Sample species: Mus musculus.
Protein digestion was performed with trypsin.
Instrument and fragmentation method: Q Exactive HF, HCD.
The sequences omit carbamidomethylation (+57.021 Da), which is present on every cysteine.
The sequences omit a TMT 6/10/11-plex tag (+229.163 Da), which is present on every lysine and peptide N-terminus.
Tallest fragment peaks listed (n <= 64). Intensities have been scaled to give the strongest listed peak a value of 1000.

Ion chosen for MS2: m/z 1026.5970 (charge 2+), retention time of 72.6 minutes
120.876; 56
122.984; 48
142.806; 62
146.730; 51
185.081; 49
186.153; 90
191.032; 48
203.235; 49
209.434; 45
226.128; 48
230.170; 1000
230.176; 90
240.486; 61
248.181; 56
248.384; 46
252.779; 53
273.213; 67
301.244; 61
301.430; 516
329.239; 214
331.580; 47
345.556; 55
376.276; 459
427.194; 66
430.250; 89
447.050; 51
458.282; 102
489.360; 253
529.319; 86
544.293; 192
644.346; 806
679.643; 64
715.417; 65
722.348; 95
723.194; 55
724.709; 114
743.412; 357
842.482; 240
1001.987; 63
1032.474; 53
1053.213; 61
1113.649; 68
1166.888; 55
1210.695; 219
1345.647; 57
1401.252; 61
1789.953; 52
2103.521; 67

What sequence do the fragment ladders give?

Precursor at m/z 1026.5970 and 2+, hence neutral mass 2051.179 Da.

y fragments, read from the C-terminus, starting with one water and one proton (19.018):
y1 376.276: +357.258 = K(+229.16)
y2 489.360: +113.084 = L/I
y 1113.649: +624.289 = a stretch that the mass alone does not identify
y 1210.695: +97.046 = P
Gap between the last y ion and the whole peptide (MH+): 841.49 = a stretch that the mass alone does not identify

Reading from the N-terminal end, the b series starts at a proton (1.007):
b1 329.239: +328.232 = V with the terminal +229.16
b2 458.282: +129.043 = E
b3 529.319: +71.037 = A
b4 644.346: +115.027 = D
b5 743.412: +99.066 = V
b6 842.482: +99.070 = V

Sequence with mass gaps: VEADVVP[624.289]LK. L is written for L/I.

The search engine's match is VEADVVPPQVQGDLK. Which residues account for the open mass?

624.289 Da is PQVQGD, whose residues add up to 624.287.
Total: 2051.167 Da calculated, 2051.179 Da from the precursor.

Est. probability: 0.99
Fragment matches: 376.28 y1; 489.36 y2; 1113.65 y8; 1210.70 y9; 329.24 b1; 458.28 b2; 529.32 b3; 644.35 b4; 743.41 b5; 842.48 b6; 301.24 a1; 715.42 a5; 230.17 cleaved tag